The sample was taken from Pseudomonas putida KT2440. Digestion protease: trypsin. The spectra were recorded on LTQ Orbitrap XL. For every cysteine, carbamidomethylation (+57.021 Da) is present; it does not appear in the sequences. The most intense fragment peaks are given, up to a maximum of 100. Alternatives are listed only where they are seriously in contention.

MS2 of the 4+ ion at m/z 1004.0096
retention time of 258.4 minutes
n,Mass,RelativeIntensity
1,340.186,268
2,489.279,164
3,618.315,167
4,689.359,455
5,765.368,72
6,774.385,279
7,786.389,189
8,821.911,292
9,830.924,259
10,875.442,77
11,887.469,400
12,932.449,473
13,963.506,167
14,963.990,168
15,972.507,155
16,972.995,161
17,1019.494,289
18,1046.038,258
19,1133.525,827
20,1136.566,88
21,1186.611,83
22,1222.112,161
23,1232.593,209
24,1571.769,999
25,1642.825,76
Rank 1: IHVLSLCHDLTGNSLLTSFYVAPELVNSGWAELNSR (highly likely)
Calculated mass: 4012.0153 Da
Mass error: -1.5 ppm
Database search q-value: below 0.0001
Source protein: Arginine N-succinyltransferase, subunit alpha (astA-II, Q88EI2)
Taxon: Pseudomonas putida
Neutral mass: 4012.009 Da
Stretches of unproven order: I1-S14, T17-Y20, P23-L25, L33-R36
Identified fragments:
- 340.19: int. PEL
- 489.28: y4
- 618.32: y5
- 689.36: y6
- 765.37: b14-H2O^2
- 774.39: b14^2
- 786.39: y14^2
- 821.91: y15^2
- 830.92: b15^2
- 875.44: y7
- 887.47: b16^2
- 932.45: y8
- 972.51: b18-H2O^2
- 973.00: b18-NH3^2
- 1019.49: y9
- 1046.04: b19-H2O^2
- 1133.53: y10
- 1136.57: b20^2
- 1232.59: y11
- 1571.77: y14
- 1642.83: y15